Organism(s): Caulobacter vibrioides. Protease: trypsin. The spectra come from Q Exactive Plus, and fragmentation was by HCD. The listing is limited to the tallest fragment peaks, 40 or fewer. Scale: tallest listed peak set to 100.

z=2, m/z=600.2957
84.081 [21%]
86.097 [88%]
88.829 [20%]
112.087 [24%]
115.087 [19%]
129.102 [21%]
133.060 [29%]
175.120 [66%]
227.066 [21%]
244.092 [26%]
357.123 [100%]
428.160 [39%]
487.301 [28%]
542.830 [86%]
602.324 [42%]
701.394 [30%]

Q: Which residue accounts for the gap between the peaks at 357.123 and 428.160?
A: Delta = 71.037; match: alanine (A) (residue mass 71.037).

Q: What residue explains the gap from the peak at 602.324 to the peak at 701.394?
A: Observed 99.070, residue mass 99.068, matched to valine (V).

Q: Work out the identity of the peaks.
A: {"y1": 175.120, "y5": 487.301, "y6": 602.324, "y7": 701.394, "b3": 357.123, "b4": 428.160, "int. DAG": 244.092, "imm(L/I)": 86.097, "imm(R-NH3)": 112.087}

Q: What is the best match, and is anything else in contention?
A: (-17.03)-QMNAAVDAGLAR, 99%